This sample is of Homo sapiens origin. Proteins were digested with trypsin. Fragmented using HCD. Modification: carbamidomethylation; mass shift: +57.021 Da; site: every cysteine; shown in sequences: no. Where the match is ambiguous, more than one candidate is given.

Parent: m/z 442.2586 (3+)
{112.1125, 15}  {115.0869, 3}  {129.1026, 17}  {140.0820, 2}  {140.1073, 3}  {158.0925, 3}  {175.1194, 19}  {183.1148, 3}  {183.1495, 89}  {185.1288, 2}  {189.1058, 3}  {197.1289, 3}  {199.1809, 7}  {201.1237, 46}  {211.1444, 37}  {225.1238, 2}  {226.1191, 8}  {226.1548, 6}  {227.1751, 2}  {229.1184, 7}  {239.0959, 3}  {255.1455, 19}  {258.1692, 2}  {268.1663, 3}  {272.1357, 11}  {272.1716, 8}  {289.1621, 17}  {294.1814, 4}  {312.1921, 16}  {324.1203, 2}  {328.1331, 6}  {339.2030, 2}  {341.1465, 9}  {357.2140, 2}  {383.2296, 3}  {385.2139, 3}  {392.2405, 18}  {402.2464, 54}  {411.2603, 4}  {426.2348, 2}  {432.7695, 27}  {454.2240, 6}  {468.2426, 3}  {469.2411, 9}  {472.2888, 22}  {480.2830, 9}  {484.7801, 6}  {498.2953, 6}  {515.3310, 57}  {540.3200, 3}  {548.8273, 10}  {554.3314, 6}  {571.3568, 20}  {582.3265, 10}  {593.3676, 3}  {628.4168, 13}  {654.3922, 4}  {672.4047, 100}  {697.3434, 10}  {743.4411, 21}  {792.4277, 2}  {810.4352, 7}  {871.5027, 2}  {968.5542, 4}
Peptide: DLKPQN[Deamidated]LLINR
How sure: 0.99
Not ruled out: none in contention
Elemental formula: C58H101N17O18 | Residues whose order the peaks leave open: D1-L2
Peak identities: {"175.1194": "y1", "289.1621": "y2", "402.2464": "y3", "515.3310": "y4", "258.1692": "y4²⁺", "628.4168": "y5", "743.4411": "y6", "871.5027": "y7", "968.5542": "y8", "484.7801": "y8²⁺", "548.8273": "y9²⁺", "229.1184": "b2", "357.2140": "b3", "582.3265": "b5", "810.4352": "b7", "158.0925": "y1-NH3", "272.1357": "y2-NH3", "540.3200": "y9-NH3²⁺", "339.2030": "b3-H2O", "792.4277": "b7-H2O", "201.1237": "a2", "554.3314": "a5", "341.1465": "PQN[Deamidated] internal", "469.2411": "KPQN[Deamidated] internal"}